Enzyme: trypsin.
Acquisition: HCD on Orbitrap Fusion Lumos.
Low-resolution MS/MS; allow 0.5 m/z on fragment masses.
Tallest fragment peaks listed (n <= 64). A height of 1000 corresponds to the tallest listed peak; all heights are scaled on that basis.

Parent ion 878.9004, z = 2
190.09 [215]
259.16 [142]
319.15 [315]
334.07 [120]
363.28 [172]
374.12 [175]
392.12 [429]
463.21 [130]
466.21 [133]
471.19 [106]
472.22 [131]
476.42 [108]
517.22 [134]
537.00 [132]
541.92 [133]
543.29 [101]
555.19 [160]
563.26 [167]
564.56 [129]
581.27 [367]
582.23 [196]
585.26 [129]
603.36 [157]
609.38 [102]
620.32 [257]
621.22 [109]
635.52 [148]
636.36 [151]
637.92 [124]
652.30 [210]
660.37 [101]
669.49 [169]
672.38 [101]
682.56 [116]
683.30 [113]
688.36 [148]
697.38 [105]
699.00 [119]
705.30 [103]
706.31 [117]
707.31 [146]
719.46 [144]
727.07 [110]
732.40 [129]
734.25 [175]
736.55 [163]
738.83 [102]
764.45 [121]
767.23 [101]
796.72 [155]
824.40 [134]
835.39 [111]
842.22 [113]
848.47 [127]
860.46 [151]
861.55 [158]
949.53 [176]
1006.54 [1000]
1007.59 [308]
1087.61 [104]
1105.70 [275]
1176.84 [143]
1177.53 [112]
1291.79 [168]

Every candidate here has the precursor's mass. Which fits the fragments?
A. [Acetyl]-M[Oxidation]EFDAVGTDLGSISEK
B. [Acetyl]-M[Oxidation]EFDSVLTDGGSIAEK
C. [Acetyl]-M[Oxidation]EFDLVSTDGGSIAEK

It is A, [Acetyl]-M[Oxidation]EFDAVGTDLGSISEK.

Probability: 0.99
Annotated peaks: 363.28 (y_3); 476.42 (y_4); 620.32 (y_6); 848.47 (y_8); 949.53 (y_9); 1006.54 (y_10); 1105.70 (y_11); 1291.79 (y_13); 190.09 (b_1); 319.15 (b_2); 466.21 (b_3); 581.27 (b_4); 652.30 (b_5); 259.16 (y_2-NH3); 603.36 (y_6-NH3); 1087.61 (y_11-H2O); 563.26 (b_4-H2O or y_5); 621.22 (y_6 13C); 1007.59 (y_10 13C)